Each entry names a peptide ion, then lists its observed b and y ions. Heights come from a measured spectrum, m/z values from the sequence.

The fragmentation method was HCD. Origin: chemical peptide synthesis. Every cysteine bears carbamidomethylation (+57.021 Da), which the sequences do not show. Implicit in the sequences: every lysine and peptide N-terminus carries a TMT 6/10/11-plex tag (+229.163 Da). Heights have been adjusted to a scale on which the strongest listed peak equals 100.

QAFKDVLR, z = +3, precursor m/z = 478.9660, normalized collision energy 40
120.081 16 immonium F
175.119 74 y1
288.203 6 y2
358.229 19 b1
387.271 48 y3
429.266 17 b2
467.300 10 b4++
502.298 5 y4
503.816 4 y6++
524.813 100 b5++
539.335 10 y7++
574.347 15 b6++
576.334 8 b3
1077.662 3 y7

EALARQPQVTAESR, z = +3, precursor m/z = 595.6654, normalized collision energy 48
175.119 51 y1
262.151 100 y2
359.213 36 b1
385.740 21 b5++
391.194 7 y3
430.250 54 b2
444.233 1 y8++
449.769 9 b6++
462.231 7 y4
498.295 2 b7++
543.334 39 b3
562.325 16 b8++
563.278 12 y5
611.859 4 b9++
614.371 18 b4
662.347 10 y6
697.901 2 b11++
713.892 2 y13++
770.472 4 b5
790.405 4 y7
887.458 15 y8
1015.517 2 y9

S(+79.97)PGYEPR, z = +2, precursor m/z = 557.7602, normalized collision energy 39
175.119 15 y1
272.172 100 y2
397.169 23 b1
401.214 2 y3
551.243 3 b3
564.278 2 y4
621.299 3 y5
714.306 5 b4
718.352 36 y6
843.349 9 b5

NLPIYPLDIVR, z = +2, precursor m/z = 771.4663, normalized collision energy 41
175.119 36 y1
274.187 6 y2
344.213 100 b1
387.271 53 y3
457.297 42 b2
502.298 5 y4
554.350 8 b3
615.382 2 y5
667.434 27 b4
712.435 15 y6
830.497 19 b5
875.499 9 y7
988.583 4 y8
1085.635 40 y9
1155.661 6 b8
1198.719 7 y10

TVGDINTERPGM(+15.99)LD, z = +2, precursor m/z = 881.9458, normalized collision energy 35
247.129 4 y2
331.218 65 b1
430.286 31 b2
487.308 9 b3
548.238 11 y5
602.335 100 b4
608.330 42 b9++
656.857 2 b10++
685.367 4 b11++
704.340 5 y6
715.419 18 b5
758.885 4 b12++
829.462 26 b6
833.382 1 y7
930.509 8 b7
1048.473 3 y9
1059.552 16 b8
1161.557 7 y10
1215.653 3 b9
1333.605 5 y12
1432.674 2 y13

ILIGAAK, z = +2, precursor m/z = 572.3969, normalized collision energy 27
343.254 91 b1
376.276 26 y1
447.313 19 y2
456.338 67 b2
518.350 16 y3
569.422 71 b3
575.371 100 y4
626.444 12 b4
688.456 59 y5
697.481 13 b5
768.518 10 b6
801.540 69 y6

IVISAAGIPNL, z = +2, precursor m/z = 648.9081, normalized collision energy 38
246.145 23 y2
343.198 72 y3
343.254 15 b1
442.323 25 b2
555.407 21 b3
642.439 18 b4
713.476 20 b5
784.513 27 b6
841.534 100 b7
954.619 14 b8

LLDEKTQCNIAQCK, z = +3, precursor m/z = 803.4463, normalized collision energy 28
343.254 40 b1
376.276 29 y1
456.338 19 b2
529.337 17 b5++
536.306 38 y2
571.365 83 b3
579.860 17 b6++
643.890 40 b7++
664.365 52 y3
700.408 17 b4
723.905 27 b8++
735.402 85 y4
780.926 100 b9++
837.468 90 b10++
848.486 19 y5
854.966 29 y10++
872.987 65 b11++
919.487 90 y11++
937.016 31 b12++
962.529 12 y6
977.000 25 y12++
1033.542 40 y13++
1122.560 12 y7